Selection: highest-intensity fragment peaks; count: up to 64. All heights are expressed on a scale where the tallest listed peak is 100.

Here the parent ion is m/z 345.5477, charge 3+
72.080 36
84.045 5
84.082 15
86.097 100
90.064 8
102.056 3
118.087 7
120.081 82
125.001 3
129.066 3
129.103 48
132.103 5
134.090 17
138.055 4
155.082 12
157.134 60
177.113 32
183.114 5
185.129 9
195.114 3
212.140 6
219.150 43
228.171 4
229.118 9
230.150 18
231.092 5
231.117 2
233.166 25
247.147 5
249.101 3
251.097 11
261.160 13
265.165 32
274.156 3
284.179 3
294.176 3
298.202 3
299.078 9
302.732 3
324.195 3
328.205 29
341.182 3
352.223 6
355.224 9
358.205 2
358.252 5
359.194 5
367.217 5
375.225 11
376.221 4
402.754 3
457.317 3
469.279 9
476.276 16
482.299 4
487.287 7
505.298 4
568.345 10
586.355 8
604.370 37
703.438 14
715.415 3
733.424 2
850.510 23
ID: ALFVKTKEV - confident, 99%
Calculated monoisotopic mass: 1033.6172 Da; Precursor error: +3.9 ppm; Matched intensity: 66%; Cleavages seen: 7 of 8; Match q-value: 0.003; Organism: Homo sapiens; Order not shown by the fragments: K7-E8
Peak assignments: 118.09: y_1, 375.23: y_3, 476.28: y_4, 604.37: y_5, 703.44: y_6, 352.22: y_6^2, 850.51: y_7, 482.30: y_8^2, 185.13: b_2, 229.12: y_2-H2O, 586.36: y_5-H2O, 294.18: y_5-NH3^2, 157.13: a_2, 212.14: int KT-H2O, 219.15: int FV-CO, 228.17: int VK, 230.15: int KT, 233.17: int LF-CO, 247.15: int FV, 261.16: int LF, 341.18: int TKE-H2O, 359.19: int TKE, 457.32: int VKTK, 487.29: int KTKE, 72.08: Imm-V, 84.05: Imm-E-H2O, 84.08: Imm-K-NH3, 86.10: Imm-L/I, 102.06: Imm-E, 120.08: Imm-F

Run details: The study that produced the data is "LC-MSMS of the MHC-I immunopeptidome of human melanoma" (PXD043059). The origin of the sample is Homo sapiens. The sample: extract: MHC class I immunoprecipitated peptides. The samples were not digested with a protease. Measurements were performed with orbitrap as the instrument.